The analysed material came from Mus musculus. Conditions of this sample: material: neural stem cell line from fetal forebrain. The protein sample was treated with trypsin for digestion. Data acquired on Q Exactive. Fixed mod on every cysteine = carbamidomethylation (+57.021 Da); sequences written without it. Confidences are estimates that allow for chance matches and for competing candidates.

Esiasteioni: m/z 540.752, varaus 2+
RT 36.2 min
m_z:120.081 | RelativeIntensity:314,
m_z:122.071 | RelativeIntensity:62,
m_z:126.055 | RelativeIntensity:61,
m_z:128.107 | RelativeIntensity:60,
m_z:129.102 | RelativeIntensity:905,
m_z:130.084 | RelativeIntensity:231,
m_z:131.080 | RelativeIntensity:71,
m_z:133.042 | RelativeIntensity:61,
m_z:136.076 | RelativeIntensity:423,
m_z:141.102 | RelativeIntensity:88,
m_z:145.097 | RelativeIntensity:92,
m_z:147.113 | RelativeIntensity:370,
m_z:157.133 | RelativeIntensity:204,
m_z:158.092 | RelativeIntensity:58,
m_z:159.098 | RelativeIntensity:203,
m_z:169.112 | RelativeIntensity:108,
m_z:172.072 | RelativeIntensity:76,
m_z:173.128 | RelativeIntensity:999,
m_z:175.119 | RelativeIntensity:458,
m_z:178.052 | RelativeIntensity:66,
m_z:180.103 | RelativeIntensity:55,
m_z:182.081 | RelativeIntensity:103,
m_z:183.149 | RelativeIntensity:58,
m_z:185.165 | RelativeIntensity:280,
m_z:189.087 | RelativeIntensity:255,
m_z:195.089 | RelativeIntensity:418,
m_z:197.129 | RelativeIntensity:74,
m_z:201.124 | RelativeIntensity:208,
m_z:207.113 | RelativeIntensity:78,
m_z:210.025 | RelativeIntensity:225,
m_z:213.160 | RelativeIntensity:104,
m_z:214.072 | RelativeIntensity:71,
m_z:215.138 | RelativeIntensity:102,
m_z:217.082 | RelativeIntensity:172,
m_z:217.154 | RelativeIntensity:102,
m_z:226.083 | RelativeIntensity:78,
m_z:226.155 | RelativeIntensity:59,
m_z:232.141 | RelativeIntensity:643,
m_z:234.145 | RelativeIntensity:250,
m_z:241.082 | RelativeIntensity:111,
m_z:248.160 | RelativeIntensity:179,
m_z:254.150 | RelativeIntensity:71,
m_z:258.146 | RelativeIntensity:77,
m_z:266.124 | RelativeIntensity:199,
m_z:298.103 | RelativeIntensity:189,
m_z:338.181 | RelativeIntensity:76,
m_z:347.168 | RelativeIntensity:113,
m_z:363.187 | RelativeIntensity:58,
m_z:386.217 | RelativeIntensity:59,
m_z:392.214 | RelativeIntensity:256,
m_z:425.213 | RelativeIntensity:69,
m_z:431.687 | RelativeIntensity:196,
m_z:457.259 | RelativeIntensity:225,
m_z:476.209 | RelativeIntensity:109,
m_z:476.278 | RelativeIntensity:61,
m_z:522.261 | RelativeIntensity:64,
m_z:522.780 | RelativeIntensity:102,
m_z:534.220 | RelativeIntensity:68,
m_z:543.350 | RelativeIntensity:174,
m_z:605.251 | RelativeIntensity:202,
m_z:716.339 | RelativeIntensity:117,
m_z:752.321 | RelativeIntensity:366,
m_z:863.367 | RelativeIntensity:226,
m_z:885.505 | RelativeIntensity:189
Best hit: SLGAEM(+15.99)DSVR
Certainty: 98%
Chemical formula: C42H73N13O18S
Backbone bonds with an ion: 5 of 9
Species: Mus musculus
Observed mass: 1079.489 Da
Order taken from the database: S1-L2, E5-M6, D7-V9
Peak assignments:
173.128	a2
175.119	y1
752.321	y6
863.367	y8-NH3
201.124	b2
605.251	b6
431.687	y8-H2O(2+)
258.146	b3
158.092	y1-NH3